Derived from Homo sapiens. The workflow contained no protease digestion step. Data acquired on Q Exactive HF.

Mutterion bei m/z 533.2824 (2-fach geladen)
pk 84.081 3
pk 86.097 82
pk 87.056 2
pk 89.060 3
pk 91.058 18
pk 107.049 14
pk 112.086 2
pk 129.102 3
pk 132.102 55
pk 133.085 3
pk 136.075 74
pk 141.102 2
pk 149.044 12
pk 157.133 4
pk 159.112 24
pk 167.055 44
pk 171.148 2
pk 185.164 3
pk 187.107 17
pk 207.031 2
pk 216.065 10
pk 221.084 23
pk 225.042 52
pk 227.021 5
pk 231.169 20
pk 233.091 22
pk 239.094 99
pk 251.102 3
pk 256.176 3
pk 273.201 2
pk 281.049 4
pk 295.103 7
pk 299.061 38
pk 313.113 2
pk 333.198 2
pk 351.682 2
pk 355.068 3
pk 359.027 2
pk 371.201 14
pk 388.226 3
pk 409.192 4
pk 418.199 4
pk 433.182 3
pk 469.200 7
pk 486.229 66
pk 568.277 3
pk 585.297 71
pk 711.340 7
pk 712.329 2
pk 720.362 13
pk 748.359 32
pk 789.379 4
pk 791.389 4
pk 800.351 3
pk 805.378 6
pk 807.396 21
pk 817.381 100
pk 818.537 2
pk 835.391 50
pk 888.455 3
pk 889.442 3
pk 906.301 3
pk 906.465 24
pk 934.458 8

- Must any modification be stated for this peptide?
  No.

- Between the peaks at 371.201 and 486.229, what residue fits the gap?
  Measured gap 115.028 versus residue mass 115.027: a match to aspartate (D).

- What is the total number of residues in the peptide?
  Its length is 9 residues.

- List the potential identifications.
  RVDDVYSVL (0.99)

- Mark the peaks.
  b7-H2O 817.381 | immonium L/I 86.097 | immonium Y 136.075 | b5 585.297 | b4 486.229 | y1 132.102 | b7 835.391 | b6 748.359 | int(SV-CO) 159.112 | a8 906.465 | int(YS-H2O) 233.091 | a7 807.396 | y2 231.169 | int(SV) 187.107 | b3 371.201 | a6 720.362 | b8 934.458 | b4-NH3 469.200 | b7^2 418.199 | b7-H2O^2 409.192 | int(YS) 251.102 | b2 256.176 | immonium R-NH3 112.086

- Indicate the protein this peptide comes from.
  Carboxy-terminal domain RNA polymerase II polypeptide A small phosphatase 1 (CTDSP1, Q9GZU7), residues 246 to 254.

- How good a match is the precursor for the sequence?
  Theoretical m/z = 533.2824, thus error = 0.0 ppm.

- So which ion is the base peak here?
  m/z 817.381 is identified as b7-H2O, representing the first 7 residues (RVDDVYS), charge 1+ after loss of water.

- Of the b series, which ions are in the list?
  b2, b3, b4, b5, b6, b7 and b8.